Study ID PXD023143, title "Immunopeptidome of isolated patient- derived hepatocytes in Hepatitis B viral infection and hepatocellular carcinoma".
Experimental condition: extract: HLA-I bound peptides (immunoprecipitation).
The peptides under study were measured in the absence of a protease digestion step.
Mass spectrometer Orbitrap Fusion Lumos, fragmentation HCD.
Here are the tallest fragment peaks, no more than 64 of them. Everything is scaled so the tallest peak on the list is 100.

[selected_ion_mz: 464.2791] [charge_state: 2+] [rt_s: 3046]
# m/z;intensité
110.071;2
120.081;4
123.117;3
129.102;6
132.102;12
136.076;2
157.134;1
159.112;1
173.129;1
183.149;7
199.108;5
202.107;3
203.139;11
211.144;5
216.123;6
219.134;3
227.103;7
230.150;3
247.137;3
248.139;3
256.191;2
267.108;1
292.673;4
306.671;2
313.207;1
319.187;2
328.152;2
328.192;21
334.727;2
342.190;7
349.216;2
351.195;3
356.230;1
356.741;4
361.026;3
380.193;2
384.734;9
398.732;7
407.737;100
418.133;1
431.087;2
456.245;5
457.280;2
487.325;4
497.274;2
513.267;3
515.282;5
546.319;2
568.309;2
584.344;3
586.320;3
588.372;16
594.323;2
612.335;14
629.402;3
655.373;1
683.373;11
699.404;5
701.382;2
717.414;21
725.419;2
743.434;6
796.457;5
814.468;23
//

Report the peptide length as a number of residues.
It contains 9 residues.

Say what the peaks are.
| m/z | ion |
|---|---|
| 407.74 | y8 2+ |
| 814.47 | y8 |
| 717.41 | y7 |
| 588.37 | y6 |
| 612.34 | internal PETKGV |
| 132.10 | y1 |
| 203.14 | y2 |
| 183.15 | a2 |
| 398.73 | b8 2+ |
| 227.10 | internal PE |
| 199.11 | internal PE-CO |
| 456.25 | internal PETK |
| 211.14 | b2 |
| 796.46 | b8 |
| 699.40 | y7-H2O |
| 487.33 | y5 |
| 513.27 | internal PETKG |
| 230.15 | internal TK |
| 725.42 | b7 |
| 328.15 | internal PET |
| 356.23 | internal KGVA |

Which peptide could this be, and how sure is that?
LPETKGVAL
Match probability: 98%

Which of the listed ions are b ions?
b2, b7 and b8.

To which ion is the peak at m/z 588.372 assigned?
At m/z 588.372: y6, corresponding to the last 6 residues (TKGVAL), charge 1+.